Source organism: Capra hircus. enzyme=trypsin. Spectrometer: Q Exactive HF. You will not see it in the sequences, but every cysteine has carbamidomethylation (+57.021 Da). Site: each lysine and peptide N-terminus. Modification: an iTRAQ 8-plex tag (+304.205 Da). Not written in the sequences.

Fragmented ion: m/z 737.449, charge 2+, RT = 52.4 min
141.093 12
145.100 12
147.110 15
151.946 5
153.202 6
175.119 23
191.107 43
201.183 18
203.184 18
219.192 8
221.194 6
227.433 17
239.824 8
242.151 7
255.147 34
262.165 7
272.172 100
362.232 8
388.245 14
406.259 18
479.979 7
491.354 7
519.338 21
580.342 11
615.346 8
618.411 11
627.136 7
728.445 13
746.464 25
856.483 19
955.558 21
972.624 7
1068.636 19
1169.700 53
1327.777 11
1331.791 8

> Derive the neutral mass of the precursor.
It is 1472.883 Da, since (m/z − 1.00728) × 2 gives that value.

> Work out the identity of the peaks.
y1: 175.119
int(QI): 242.151
y2-NH3: 255.147
y2: 272.172
b1: 406.259
a2: 491.354
b2: 519.338
y5: 615.346
b3: 618.411
y6: 728.445
b4: 746.464
y7: 856.483
y8: 955.558
b6: 972.624
y9: 1068.636

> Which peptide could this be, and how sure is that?
TLVQILTEPR
Chance of being right: 99%
Other possibilities: none

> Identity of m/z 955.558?
The signal at m/z 955.558 corresponds to y8, namely the last 8 residues (VQILTEPR), charge 1+.